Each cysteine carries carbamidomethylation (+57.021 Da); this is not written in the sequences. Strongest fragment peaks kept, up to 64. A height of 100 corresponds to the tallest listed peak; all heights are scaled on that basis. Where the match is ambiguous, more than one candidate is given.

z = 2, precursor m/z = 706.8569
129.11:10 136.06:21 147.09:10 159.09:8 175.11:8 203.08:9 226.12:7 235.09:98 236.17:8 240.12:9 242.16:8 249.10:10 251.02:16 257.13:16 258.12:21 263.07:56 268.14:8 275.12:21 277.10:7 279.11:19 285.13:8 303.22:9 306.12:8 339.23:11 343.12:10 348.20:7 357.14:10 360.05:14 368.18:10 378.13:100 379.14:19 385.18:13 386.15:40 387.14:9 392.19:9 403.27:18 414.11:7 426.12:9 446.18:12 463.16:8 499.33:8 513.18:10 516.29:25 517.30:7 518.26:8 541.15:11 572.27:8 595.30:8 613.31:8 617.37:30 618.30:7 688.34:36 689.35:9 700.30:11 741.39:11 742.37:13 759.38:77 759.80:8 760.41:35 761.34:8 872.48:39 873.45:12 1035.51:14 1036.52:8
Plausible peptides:
  DFDYLAATLQQK | 99%
Molecular formula: C64H97N15O21
Calculated mass: 1411.6983 Da
Mass error: +0.6 ppm
Share of listed intensity explained: 71%
Bonds covered: 10 of 11
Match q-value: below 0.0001
Source protein: Alpha/beta hydrolase fold (Tery_4162, Q10X56)
Taxon: Trichodesmium erythraeum
Measured neutral mass: 1411.699 Da
Order not fixed by the main ion series: D1-F2
Annotation: 129.11 (y(1)-18), 136.06 (Y immonium), 147.09 (y(1)), 235.09 (a(2)), 257.13 (y(2)-18), 258.12 (y(2)-17), 263.07 (b(2)), 275.12 (y(2)), 360.05 (b(3)-18), 378.13 (b(3)), 379.14 (b(3) 13C), 385.18 (y(3)-18), 386.15 (y(3)-17), 387.14 (y(3)-17 13C), 403.27 (y(3)), 499.33 (y(4)-17), 513.18 (a(4)), 516.29 (y(4)), 517.30 (y(4) 13C), 518.26 (y(9)^2+), 541.15 (b(4)), 617.37 (y(5)), 618.30 (y(5) 13C), 688.34 (y(6)), 689.35 (y(6) 13C), 741.39 (y(7)-18), 742.37 (y(7)-17), 759.38 (y(7)), 872.48 (y(8)), 873.45 (y(8) 13C), 1035.51 (y(9)), 1036.52 (y(9) 13C)

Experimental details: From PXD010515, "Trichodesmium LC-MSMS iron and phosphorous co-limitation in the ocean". The sample comes from Trichodesmium erythraeum IMS101. Sample conditions: strain: IMS101. Digestion: trypsin. The peptides were measured on Orbitrap Fusion. Fragment masses are of low resolution, good to about 0.5 m/z.